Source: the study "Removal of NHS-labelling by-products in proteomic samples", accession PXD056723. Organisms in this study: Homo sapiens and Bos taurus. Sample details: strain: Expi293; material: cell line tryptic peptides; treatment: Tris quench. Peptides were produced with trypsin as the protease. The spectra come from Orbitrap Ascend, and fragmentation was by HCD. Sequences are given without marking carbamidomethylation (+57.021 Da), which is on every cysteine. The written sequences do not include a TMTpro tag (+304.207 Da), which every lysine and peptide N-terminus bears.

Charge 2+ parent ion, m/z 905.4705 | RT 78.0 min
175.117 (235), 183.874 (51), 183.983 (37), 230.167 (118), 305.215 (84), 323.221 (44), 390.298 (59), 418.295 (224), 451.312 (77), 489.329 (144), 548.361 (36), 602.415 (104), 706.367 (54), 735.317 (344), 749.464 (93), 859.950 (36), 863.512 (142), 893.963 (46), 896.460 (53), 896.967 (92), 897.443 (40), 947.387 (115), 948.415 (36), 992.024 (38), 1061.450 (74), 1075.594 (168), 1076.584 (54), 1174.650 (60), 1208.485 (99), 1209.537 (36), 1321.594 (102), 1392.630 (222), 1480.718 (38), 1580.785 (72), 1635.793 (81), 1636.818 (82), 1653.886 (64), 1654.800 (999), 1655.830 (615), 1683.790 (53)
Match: LALFNPDVCWDR, probability 90%
Explained intensity: 45%
Backbone bonds with an ion: 8 of 11
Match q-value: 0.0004
Measured neutral mass: 1808.926 Da
Order taken from the database: P6-D7, C9-D11
Marked peaks: {"175.12": "y1", "735.32": "y5", "947.39": "y7", "1061.45": "y8", "1208.49": "y9", "1321.59": "y10", "1392.63": "y11", "418.30": "b1", "489.33": "b2", "602.42": "b3", "863.51": "b5", "1075.59": "b7", "1174.65": "b8", "1635.79": "b11", "390.30": "a1", "896.46": "precursor-H2O++", "896.97": "precursor-NH3++"}